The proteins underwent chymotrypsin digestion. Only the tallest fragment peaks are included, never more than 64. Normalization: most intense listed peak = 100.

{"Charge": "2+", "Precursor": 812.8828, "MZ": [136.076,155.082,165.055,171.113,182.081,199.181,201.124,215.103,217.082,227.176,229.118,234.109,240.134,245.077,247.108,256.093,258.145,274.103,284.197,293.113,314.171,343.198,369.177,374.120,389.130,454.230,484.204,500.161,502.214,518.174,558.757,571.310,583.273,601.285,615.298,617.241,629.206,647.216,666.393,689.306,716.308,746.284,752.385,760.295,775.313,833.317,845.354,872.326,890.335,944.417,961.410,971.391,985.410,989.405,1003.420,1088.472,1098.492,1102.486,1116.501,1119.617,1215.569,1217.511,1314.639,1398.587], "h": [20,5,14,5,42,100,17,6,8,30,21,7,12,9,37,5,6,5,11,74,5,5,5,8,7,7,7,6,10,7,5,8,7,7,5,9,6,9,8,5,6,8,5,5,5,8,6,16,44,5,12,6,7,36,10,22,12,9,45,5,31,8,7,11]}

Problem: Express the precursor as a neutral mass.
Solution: Neutral mass: 1623.751 Da; formula: (m/z − 1.00728) × 2.

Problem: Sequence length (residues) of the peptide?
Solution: 14 residues long.

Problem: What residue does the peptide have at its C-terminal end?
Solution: That is tyrosine (Y).

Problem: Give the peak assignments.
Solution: 182.081 y1, 752.385 y6, 1398.587 y12, 227.176 b2, 284.197 b3, 615.298 b6, 1116.501 b10, 558.757 b10^2, 1215.569 b11, 1314.639 b12, 293.113 y2-H2O, 1098.492 b10-H2O, 199.181 a2, 171.113 int(LG), 201.124 int(VE-CO), 215.103 int(DV), 217.082 int(SE), 229.118 int(VE), 240.134 int(EK-H2O), 245.077 int(ED), 256.093 int(GSE-H2O), 258.145 int(EK), 274.103 int(GSE), 314.171 int(DVV), 343.198 int(KDV), 374.120 int(EDE), 389.130 int(GSED), 502.214 int(DEEK), 136.076 immonium Y

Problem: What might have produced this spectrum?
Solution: LLGSEDEEKDVVEY 99%

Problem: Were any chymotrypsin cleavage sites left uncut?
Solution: Count: 2. Location: after L1 and L2.

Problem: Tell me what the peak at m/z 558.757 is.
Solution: m/z 558.757 = b10^2; the first 10 residues (LLGSEDEEKD), charge 2+.

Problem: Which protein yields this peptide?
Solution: Large ribosomal subunit protein mL45 (mrpl-45, Q95Y71), residues 272 to 285.